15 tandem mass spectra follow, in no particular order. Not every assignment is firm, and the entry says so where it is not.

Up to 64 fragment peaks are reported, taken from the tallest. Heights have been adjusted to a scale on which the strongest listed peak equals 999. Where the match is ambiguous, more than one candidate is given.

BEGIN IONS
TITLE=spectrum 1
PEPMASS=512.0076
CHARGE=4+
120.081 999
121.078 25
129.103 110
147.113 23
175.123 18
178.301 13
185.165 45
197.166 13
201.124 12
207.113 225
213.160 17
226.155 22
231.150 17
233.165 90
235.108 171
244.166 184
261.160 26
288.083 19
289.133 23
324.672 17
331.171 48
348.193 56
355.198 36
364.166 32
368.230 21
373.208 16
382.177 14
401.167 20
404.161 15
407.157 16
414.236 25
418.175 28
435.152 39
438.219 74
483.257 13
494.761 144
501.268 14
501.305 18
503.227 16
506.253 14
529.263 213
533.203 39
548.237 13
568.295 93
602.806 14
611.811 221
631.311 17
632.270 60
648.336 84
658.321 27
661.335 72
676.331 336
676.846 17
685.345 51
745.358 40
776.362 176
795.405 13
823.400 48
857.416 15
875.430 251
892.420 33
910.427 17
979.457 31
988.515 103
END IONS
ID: KIGDDFFSFIVDC[+57.0215]KEPK 99%
Calculated monoisotopic mass: 2043.9976 Da
Mass error: +1.8 ppm
From protein: T-complex protein 1 subunit gamma (CCT3, Q84WV1)
Position in protein: 354-370
Assigned peaks:
ion	m/z
imm. F	120.081
y1-H2O	129.103
y1	147.113
internal IV-CO	185.165
internal FS-CO	207.113
internal IV	213.160
y2-H2O	226.155
internal FI-CO	233.165
internal FS	235.108
y2	244.166
internal FI	261.160
internal GDD	288.083
internal C[+57.0215]K	289.133
y5^2+	331.171
internal SFI	348.193
y3-H2O	355.198
internal FFS-H2O	364.166
y3	373.208
internal FFS	382.177
internal IGDD	401.167
internal DC[+57.0215]K	404.161
b4	414.236
internal C[+57.0215]KE	418.175
internal GDDF	435.152
y7^2+	438.219
y8^2+	494.761
a5	501.268
y4	501.305
internal VDC[+57.0215]K	503.227
y12^3+	506.253
b5	529.263
internal DC[+57.0215]KE	533.203
y9^2+	568.295
y10-H2O^2+	602.806
y10^2+	611.811
a6	648.336
b6-H2O	658.321
y5	661.335
b6	676.331
y11^2+	685.345
y6	776.362
a7	795.405
b7	823.400
y7-H2O	857.416
y7	875.430
b8-H2O	892.420
b8	910.427
y8	988.515

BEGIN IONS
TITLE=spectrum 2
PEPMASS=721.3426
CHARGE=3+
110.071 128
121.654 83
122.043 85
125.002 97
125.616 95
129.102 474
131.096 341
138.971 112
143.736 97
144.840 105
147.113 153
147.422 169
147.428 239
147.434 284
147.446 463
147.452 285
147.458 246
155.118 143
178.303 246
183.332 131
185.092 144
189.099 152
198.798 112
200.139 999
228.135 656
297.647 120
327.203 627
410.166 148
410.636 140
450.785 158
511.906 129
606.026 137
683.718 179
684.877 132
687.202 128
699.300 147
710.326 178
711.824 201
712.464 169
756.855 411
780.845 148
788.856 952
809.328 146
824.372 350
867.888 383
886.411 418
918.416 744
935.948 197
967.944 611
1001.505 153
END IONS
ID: no confident match

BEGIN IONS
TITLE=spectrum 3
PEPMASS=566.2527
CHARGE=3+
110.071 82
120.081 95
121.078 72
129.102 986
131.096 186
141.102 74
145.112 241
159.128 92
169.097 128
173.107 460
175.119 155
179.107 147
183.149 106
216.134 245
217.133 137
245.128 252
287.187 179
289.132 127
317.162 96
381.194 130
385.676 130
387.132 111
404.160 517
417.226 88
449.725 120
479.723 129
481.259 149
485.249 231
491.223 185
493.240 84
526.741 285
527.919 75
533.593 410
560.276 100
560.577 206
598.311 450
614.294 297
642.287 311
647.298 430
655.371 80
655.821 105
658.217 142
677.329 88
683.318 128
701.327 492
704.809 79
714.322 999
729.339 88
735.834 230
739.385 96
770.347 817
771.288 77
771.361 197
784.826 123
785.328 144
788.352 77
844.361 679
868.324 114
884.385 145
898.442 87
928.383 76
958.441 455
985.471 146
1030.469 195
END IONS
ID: KC[+57.0215]DPLSKSS[+79.9663]EYFR 65%; KC[+57.0215]DPLSKS[+79.9663]SEYFR 35%
Localization is not certain.
From protein: Protein PSK SIMULATOR 3 (PSI3, P0DO24)
Position in protein: 584-596
Assigned peaks, assuming the first:
ion	m/z
imm. F	120.081
y1	175.119
internal SK	216.134
b2	289.132
y6-H3PO4^2+	385.676
b3-NH3	387.132
b3	404.160
b8-H2O^2+	449.725
y3	485.249
b9-H3PO4^2+	493.240
precursor-H3PO4^3+	533.593
precursor-NH3^3+	560.577
y10-H3PO4^2+	598.311
b5	614.294
y10^2+	647.298
y11-H3PO4^2+	655.821
b6-H2O	683.318
b6	701.327
y11^2+	704.809
y12-H3PO4^2+	735.834
y6-H3PO4	770.347
y6-H3PO4 M+1	771.361
y12^2+	784.826
y12^2+ M+1	785.328
y6	868.324
b8-H2O	898.442
b9-H3PO4	985.471

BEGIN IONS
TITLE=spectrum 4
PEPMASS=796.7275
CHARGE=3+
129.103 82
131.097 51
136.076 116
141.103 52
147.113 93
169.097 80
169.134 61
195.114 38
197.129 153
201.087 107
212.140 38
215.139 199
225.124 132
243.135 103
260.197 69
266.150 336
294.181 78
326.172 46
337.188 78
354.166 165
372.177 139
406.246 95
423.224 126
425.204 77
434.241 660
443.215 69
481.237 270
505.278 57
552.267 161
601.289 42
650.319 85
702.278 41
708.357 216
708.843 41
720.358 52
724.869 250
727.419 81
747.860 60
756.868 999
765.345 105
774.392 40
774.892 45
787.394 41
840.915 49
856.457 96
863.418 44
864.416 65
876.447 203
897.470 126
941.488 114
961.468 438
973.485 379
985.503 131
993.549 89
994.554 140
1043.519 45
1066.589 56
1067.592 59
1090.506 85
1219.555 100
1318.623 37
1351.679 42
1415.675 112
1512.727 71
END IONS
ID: EIEAPPAPAPPVEEPVDM[+15.9949]NEIK 99%
Calculated monoisotopic mass: 2387.1566 Da
Mass error: +1.7 ppm
From protein: Probable clathrin assembly protein At4g32285 (At4g32285, Q8S9J8)
Position in protein: 367-388
Assigned peaks:
ion	m/z
y1-H2O	129.103
internal AP-CO	141.103
y1	147.113
internal AP	169.097
internal PV-CO	169.134
internal PP	195.114
internal PV	197.129
internal EA	201.087
a2	215.139
b2-H2O	225.124
b2	243.135
y2	260.197
internal APP	266.150
internal PPV	294.181
internal PVE	326.172
internal APPA	337.188
b3-H2O	354.166
b3	372.177
internal PPVE	423.224
b4-H2O	425.204
internal PPAPA	434.241
b4	443.215
y8^2+	481.237
internal PPVEE	552.267
y5	650.319
internal PVDM[+15.9949]NE	702.278
b7	708.357
y13-CH4SO^2+	724.869
y13-H2O^2+	747.860
y13^2+	756.868
y6	765.345
b8-H2O	787.394
y15^2+	840.915
y7	864.416
b9	876.447
y8-CH4SO	897.470
y8	961.468
y9	1090.506
y10	1219.555
y11	1318.623
y12-CH4SO	1351.679
y12	1415.675
y13	1512.727

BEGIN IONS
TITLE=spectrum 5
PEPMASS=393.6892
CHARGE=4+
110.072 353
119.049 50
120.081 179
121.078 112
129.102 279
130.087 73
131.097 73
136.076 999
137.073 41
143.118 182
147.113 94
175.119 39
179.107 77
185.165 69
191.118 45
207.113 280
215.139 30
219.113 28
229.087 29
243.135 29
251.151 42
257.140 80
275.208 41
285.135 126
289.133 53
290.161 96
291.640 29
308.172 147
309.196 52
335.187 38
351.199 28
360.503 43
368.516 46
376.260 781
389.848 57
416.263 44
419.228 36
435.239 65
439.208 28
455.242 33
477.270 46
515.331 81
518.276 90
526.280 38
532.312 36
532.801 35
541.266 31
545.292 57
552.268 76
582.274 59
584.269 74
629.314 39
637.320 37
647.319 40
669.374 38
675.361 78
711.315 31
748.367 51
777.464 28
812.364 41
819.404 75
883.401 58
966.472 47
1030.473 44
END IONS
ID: AYGIHFATEM[+15.9949]C[+57.0215]KK 99%
Calculated monoisotopic mass: 1570.7272 Da
Mass error: +0.3 ppm
From protein: Methylenetetrahydrofolate reductase (NADH) 1 (MTHFR1, Q9SE60)
Position in protein: 261-273
Assigned peaks:
ion	m/z
imm. H	110.072
imm. F	120.081
y1-H2O	129.102
y1-NH3	130.087
imm. Y	136.076
y1	147.113
internal FA-CO	191.118
a2	207.113
internal FA	219.113
internal IH	251.151
internal HF-CO	257.140
y2	275.208
internal HF	285.135
internal C[+57.0215]K	289.133
y4^2+	291.640
internal GIH	308.172
y9^3+	389.848
y3	435.239
internal GIHF	455.242
y4-CH4SO	518.276
y9-CH4SO^2+	552.268
y4	582.274
y9^2+	584.269
y5-CH4SO	647.319
y5	711.315
y6-CH4SO	748.367
y6	812.364
y7-CH4SO	819.404
y7	883.401
y8-CH4SO	966.472
y8	1030.473

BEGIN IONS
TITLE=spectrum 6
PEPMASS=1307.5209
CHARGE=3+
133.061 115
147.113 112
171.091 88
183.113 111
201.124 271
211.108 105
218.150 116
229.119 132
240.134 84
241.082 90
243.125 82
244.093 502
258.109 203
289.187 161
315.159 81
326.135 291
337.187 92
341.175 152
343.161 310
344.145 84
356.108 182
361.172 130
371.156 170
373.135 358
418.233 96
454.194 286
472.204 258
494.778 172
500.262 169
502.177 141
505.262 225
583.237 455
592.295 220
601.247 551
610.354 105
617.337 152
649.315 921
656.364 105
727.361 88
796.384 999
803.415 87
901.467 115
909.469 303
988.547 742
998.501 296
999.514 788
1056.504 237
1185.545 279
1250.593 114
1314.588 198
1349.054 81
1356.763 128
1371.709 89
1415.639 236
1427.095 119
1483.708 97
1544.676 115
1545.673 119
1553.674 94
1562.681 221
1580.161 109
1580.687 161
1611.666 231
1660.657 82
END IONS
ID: EVDQEPSGEGVTRVDGS[+79.9663]ES[+79.9663]EEETEEM[+15.9949]IFGSSEAAK 35%; EVDQEPS[+79.9663]GEGVTRVDGSES[+79.9663]EEETEEM[+15.9949]IFGSSEAAK 20%; EVDQEPS[+79.9663]GEGVTRVDGS[+79.9663]ESEEETEEM[+15.9949]IFGSSEAAK 20%; EVDQEPSGEGVT[+79.9663]RVDGSES[+79.9663]EEETEEM[+15.9949]IFGSSEAAK 10%
Localization is not certain.
From protein: Translocase of chloroplast 159, chloroplastic (TOC159, O81283)
Position in protein: 614-648
Assigned peaks, assuming the first:
ion	m/z
y1	147.113
a2	201.124
b2-H2O	211.108
y2	218.150
b2	229.119
internal DQ	244.093
internal QE	258.109
y3	289.187
b3-H2O	326.135
internal VDQ	343.161
b3	344.145
internal EPSG	371.156
internal DQE	373.135
y4	418.233
b4-H2O	454.194
b4	472.204
y5	505.262
b5-H2O	583.237
y6	592.295
b5	601.247
y7	649.315
y8	796.384
y9	909.469
y10	1056.504
y11	1185.545
y12-CH4SO	1250.593
y12	1314.588
y13	1415.639
b14	1483.708
y14	1544.676
y14 M+1	1545.673
y30-H3PO4^2+	1611.666
y30^2+	1660.657

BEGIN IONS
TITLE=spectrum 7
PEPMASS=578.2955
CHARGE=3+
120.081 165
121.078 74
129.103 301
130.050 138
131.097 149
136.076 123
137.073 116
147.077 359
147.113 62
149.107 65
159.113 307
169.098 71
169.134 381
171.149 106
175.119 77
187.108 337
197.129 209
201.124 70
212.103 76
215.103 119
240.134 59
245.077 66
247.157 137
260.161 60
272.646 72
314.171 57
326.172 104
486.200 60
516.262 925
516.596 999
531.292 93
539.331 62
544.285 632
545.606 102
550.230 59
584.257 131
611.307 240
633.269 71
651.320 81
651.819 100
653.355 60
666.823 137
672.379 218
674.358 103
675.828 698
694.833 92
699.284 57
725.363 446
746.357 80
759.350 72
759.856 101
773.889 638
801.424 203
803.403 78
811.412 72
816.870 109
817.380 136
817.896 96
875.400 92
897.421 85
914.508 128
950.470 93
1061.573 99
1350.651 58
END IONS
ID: VSPVEC[+57.0215]FLEKPNTGR 99%
Calculated monoisotopic mass: 1731.8614 Da
Mass error: +1.9 ppm
From protein: Kinesin-like protein KIN-14A (KIN14A, Q9LX99)
Position in protein: 818-832
Assigned peaks:
ion	m/z
imm. F	120.081
a2	159.113
b2-H2O	169.098
internal PV-CO	169.134
y1	175.119
b2	187.108
internal PV	197.129
internal PN	212.103
y5^2+	272.646
internal PVE	326.172
internal PVEC[+57.0215]	486.200
y13^3+	516.262
y13^3+ M+1	516.596
y9^2+	531.292
y5	544.285
internal EC[+57.0215]FL	550.230
y10^2+	611.307
internal PVEC[+57.0215]F	633.269
y11-H2O^2+	666.823
y6	672.379
y11^2+	675.828
y12^2+	725.363
internal PVEC[+57.0215]FL	746.357
y13^2+	773.889
y7	801.424
y8	914.508
y9	1061.573
y11	1350.651

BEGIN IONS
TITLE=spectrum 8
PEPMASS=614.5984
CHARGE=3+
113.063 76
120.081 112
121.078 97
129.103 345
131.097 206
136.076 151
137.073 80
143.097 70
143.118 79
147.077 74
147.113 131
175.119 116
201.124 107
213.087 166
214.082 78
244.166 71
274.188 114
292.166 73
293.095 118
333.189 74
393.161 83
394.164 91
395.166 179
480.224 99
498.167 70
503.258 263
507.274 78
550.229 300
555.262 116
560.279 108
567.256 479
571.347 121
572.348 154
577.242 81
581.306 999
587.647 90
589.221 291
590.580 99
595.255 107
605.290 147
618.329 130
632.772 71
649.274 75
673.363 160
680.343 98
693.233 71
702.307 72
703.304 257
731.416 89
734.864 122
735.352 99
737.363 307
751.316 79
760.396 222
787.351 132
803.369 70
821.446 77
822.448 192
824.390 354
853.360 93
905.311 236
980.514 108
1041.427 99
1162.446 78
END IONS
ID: KYS[+79.9663]SM[+15.9949]PDISGLSM[+15.9949]SAR 55%; KYSS[+79.9663]M[+15.9949]PDISGLSM[+15.9949]SAR 40%
Localization is not certain.
From protein: Ethylene-insensitive protein 2 (EIN2, Q9S814)
Position in protein: 921-936
Assigned peaks, assuming the first:
ion	m/z
imm. Y	136.076
y1	175.119
b2	292.166
y3	333.189
y4	480.224
y5-CH4SO	503.258
y5-NH3	550.229
y5	567.256
b5-H3PO4	595.255
y7-CH4SO	673.363
y6	680.343
b5	693.233
y7	737.363
y8-CH4SO	760.396
y8	824.390
b7	905.311
b9-CH4SO	1041.427
b10	1162.446

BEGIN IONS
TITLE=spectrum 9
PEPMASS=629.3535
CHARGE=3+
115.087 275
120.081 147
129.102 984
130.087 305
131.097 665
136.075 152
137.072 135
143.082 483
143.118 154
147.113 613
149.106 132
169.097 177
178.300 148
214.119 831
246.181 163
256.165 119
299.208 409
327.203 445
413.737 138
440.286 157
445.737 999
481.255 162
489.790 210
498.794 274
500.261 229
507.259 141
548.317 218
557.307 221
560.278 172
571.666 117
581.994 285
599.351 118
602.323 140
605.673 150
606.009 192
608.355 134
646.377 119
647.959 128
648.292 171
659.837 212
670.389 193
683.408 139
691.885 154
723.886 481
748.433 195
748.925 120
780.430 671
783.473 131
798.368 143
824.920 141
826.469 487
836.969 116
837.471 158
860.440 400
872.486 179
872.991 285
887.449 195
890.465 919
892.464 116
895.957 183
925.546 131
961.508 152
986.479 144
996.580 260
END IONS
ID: AAAILKDNKAPM[+15.9949]AESLVK 99%
Calculated monoisotopic mass: 1885.0343 Da
Mass error: +2.3 ppm
From protein: NADP-dependent glyceraldehyde-3-phosphate dehydrogenase (ALDH11A3, Q1WIQ6)
Position in protein: 84-101
Assigned peaks:
ion	m/z
a2	115.087
y1-H2O	129.102
y1-NH3	130.087
b2	143.082
y1	147.113
internal AP	169.097
b3	214.119
y2	246.181
internal AAI	256.165
a4	299.208
b4	327.203
y8-CH4SO^2+	413.737
b5	440.286
y8^2+	445.737
y9^2+	481.255
b10-H2O^2+	489.790
b10^2+	498.794
y16^3+	581.994
y11^2+	602.323
y17^3+	605.673
y17^3+ M+1	606.009
y6	646.377
y12^2+	659.837
b7	683.408
y13-CH4SO^2+	691.885
y13^2+	723.886
y14-CH4SO^2+	748.433
y14-CH4SO^2+ M+1	748.925
y14^2+	780.430
y8-CH4SO	826.469
y15^2+	836.969
y15^2+ M+1	837.471
y16^2+	872.486
y16^2+ M+1	872.991
y8	890.465
b9	925.546
y9	961.508
b10	996.580

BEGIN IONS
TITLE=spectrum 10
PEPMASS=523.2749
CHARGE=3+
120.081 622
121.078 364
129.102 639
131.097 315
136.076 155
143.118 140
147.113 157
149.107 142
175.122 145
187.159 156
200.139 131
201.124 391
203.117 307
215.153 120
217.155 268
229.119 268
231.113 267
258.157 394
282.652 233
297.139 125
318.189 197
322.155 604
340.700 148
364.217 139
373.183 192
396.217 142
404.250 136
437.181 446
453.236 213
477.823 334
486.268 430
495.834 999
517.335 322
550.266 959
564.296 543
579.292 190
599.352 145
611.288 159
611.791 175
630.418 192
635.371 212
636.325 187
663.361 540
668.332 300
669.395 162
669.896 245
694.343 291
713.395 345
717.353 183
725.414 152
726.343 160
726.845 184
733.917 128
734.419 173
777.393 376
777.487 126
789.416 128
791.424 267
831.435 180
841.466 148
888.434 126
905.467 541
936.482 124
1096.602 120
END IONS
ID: LRFM[+15.9949]VQNIIDM[+15.9949]R 99%
Calculated monoisotopic mass: 1566.8011 Da
Mass error: +1.2 ppm
From protein: Eukaryotic translation initiation factor isoform 4G-1 (EIF(ISO)4G1, Q93ZT6)
Position in protein: 427-438
Assigned peaks:
ion	m/z
imm. F	120.081
y2-CH4SO	258.157
b4^2+	282.652
y2	322.155
y3-CH4SO	373.183
b6^2+	396.217
y3	437.181
b7^2+	453.236
y4-CH4SO	486.268
y4	550.266
b4	564.296
y5-CH4SO	599.352
a5	635.371
b5	663.361
y6-CH4SO	713.395
y6	777.393
b6	791.424
b7-CH4SO	841.466
b7-NH3	888.434
b7	905.467

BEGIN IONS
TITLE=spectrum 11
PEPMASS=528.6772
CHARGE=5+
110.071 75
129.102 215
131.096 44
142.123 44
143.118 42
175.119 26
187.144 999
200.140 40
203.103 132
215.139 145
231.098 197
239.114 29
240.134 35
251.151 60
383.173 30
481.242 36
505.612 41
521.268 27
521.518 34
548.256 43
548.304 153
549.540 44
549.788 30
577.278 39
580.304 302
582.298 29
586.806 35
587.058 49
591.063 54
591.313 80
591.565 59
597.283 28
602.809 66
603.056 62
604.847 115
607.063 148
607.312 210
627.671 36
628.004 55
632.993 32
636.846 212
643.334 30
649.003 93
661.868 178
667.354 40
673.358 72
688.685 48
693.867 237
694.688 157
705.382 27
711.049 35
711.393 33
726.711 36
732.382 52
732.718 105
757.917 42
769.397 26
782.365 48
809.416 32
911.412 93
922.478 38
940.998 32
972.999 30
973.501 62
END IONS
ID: none found

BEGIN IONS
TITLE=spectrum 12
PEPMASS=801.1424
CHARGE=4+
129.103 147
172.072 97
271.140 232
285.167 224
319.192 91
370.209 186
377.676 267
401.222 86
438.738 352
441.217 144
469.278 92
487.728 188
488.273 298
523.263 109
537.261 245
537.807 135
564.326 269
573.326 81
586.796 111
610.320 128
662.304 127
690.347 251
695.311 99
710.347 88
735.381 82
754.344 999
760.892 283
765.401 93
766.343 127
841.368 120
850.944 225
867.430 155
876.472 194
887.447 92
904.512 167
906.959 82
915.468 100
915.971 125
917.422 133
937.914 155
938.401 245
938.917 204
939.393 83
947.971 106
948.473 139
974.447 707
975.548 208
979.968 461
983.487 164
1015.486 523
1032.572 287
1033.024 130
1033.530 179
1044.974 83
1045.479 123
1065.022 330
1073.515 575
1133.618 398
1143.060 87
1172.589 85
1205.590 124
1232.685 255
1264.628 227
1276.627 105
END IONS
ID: unassigned

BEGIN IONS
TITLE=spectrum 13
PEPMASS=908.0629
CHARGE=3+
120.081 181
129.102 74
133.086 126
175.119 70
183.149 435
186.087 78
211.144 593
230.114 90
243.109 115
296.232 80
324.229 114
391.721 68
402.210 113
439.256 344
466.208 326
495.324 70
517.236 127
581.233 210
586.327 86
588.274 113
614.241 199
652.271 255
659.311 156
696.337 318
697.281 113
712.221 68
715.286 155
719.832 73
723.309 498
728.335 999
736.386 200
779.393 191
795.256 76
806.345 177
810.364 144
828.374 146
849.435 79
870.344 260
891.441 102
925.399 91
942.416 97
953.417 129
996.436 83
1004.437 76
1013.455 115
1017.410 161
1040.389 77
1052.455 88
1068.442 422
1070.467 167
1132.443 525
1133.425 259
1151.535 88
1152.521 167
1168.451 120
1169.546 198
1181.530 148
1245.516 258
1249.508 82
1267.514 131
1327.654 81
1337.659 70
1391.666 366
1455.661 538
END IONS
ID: GAES[+79.9663]TDATLNAGVPLIDFM[+15.9949]AADSGM[+15.9949]R 70%; GAEST[+79.9663]DATLNAGVPLIDFM[+15.9949]AADSGM[+15.9949]R 25%
Localization is not certain.
From protein: RAF-like serine/threonine-protein kinase 24 (RAF24, O64768)
Position in protein: 939-964
Assigned peaks, assuming the first:
ion	m/z
imm. F	120.081
y1	175.119
internal PL-CO	183.149
internal NA	186.087
internal PL	211.144
a3	230.114
internal NAG	243.109
internal PLI	324.229
y4-CH4SO	402.210
internal PLID	439.256
y4	466.208
y5-CH4SO	517.236
y5	581.233
internal PLIDF	586.327
y6-CH4SO	588.274
b7-H3PO4	614.241
y6	652.271
y7-CH4SO	659.311
y13-CH4SO^2+	696.337
b7	712.221
b8-H3PO4	715.286
y7	723.309
y13^2+	728.335
b8-H2O	795.256
y8-CH4SO	806.345
b9-H3PO4	828.374
y8	870.344
b10-H3PO4	942.416
y9-CH4SO	953.417
b11-H3PO4	1013.455
y9	1017.410
b10	1040.389
y10-CH4SO	1068.442
b12-H3PO4	1070.467
y10	1132.443
b12	1168.451
b13-H3PO4	1169.546
y11-CH4SO	1181.530
y11	1245.516
b13-H2O	1249.508
b13	1267.514
y13-CH4SO	1391.666
y13	1455.661

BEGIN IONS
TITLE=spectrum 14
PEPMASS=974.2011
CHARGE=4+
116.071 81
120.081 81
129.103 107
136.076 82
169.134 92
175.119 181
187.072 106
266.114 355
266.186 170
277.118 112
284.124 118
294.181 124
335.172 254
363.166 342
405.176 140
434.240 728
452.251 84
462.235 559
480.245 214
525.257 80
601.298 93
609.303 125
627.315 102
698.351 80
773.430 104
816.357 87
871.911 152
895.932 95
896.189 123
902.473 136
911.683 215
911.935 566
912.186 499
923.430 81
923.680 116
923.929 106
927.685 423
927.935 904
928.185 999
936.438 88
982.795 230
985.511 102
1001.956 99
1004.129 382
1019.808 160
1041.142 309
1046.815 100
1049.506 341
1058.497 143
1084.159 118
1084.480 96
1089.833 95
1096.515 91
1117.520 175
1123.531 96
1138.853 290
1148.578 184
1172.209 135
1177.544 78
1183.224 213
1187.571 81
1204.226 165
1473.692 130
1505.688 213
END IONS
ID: unidentified

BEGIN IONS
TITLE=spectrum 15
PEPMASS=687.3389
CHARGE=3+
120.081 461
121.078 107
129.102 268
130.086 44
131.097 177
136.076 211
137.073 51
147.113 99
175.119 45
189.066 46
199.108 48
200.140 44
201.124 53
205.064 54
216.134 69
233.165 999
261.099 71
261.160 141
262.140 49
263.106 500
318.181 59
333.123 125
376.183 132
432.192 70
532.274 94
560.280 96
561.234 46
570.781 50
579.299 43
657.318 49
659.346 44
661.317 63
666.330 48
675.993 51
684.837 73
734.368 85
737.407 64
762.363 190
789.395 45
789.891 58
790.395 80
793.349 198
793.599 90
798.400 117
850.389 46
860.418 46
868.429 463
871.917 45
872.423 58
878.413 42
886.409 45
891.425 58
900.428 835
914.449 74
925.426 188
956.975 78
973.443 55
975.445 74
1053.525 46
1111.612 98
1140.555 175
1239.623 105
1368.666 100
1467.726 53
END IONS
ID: FIGM[+15.9949]QVEVSKYTEGVNDK 99%
Calculated monoisotopic mass: 2058.9932 Da
Mass error: +0.8 ppm
From protein: Phototropin-2 (PHOT2, P93025)
Position in protein: 229-246
Assigned peaks:
ion	m/z
imm. F	120.081
y1-H2O	129.102
y1-NH3	130.086
imm. Y	136.076
y1	147.113
internal GM[+15.9949]	205.064
internal SK	216.134
a2	233.165
b2	261.160
y2	262.140
b3	318.181
internal GM[+15.9949]Q	333.123
y3	376.183
internal GM[+15.9949]QV	432.192
y5	532.274
y10^2+	570.781
y6	661.317
y12^2+	684.837
y13^2+	734.368
y7	762.363
y14-H2O^2+	789.395
y14-NH3^2+	789.891
y14-NH3^2+ M+1	790.395
y14^2+	798.400
y16-CH4SO^2+	868.429
y15^2+	871.917
y15^2+ M+1	872.423
b16-NH3^2+	891.425
y16^2+	900.428
y8	925.426
y17^2+	956.975
y9	1053.525
y10	1140.555
y11	1239.623
y12	1368.666
y13	1467.726

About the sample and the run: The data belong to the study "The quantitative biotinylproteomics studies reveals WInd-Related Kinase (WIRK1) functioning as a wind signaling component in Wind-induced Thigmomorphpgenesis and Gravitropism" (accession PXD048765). The sample comes from Arabidopsis thaliana. Note that the instrument was Orbitrap Fusion Lumos.